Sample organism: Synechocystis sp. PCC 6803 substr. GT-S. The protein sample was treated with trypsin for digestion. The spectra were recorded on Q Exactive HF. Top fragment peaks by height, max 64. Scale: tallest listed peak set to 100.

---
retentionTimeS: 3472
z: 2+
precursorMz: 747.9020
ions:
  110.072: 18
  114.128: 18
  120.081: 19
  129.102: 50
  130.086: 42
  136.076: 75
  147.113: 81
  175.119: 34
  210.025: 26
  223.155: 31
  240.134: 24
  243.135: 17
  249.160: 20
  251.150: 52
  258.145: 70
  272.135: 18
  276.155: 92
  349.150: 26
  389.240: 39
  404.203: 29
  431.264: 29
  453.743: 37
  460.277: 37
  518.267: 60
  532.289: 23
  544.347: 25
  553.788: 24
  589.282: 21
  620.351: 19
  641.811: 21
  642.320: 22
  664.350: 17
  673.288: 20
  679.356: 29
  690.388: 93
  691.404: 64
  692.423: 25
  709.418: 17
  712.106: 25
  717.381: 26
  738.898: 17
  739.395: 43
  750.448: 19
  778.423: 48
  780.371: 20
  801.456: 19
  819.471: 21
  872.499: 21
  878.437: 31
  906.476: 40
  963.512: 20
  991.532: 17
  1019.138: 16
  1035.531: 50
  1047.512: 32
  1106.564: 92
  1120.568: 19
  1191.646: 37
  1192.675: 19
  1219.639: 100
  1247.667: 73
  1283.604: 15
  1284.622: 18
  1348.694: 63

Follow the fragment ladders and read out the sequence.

Precursor m/z 747.9020 at 2+ works out to 1493.789 Da neutral mass.

y-ion series, C-terminus onward, starting at 19.018 (water plus a proton):
y1 147.113: +128.095 = K
y2 276.155: +129.042 = E
y3 389.240: +113.085 = L/I
y4 460.277: +71.037 = A
y6 717.381: +257.104 = a gap (could be A + W, or E + Q, in either order)
y8 963.512: +246.131 = a gap (could be F + V, in either order)
Last y ion to MH+: 531.28 = a gap, not read here

For the b series, read from the N-terminus and start from a proton (1.007):
b2 272.135: +271.128 = a gap (could be D + R, in either order)
b4 532.289: +260.154 = a gap (could be F + L/I, in either order)
b5 679.356: +147.067 = F
b6 778.423: +99.067 = V
b7 906.476: +128.053 = Q
b8 1035.531: +129.055 = E
b9 1106.564: +71.033 = A
b10 1219.639: +113.075 = L/I
b11 1348.694: +129.055 = E
Interval from the last b ion to the full peptide (MH+ less H2O): 128.09 = K

What the steps support is [271.128 Da][260.154 Da]FVQEALEK; they leave the rest open. I and L are not distinguished.

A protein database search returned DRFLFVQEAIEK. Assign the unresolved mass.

DR accounts for the 271.128 gap (calc. 271.128).
FL accounts for the 260.154 gap (calc. 260.152).
Its calculated mass is 1493.788 Da, and the precursor gives 1493.789.

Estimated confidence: 99%
Fragment matches: imm(F) 120.08; y1-H2O 129.10; y1-NH3 130.09; y1 147.11; IE internal 243.14; y2-H2O 258.15; b2 272.14; y2 276.16; y3 389.24; b7 2+ 453.74; y4 460.28; b8 2+ 518.27; b4 532.29; b9 2+ 553.79; b5 679.36; y11 2+ 690.39; y6 717.38; precursor-H2O 2+ 738.90; precursor-NH3 2+ 739.40; b6 778.42; b7 906.48; y8 963.51; b8 1035.53; b9 1106.56; a10 1191.65; b10 1219.64; b11 1348.69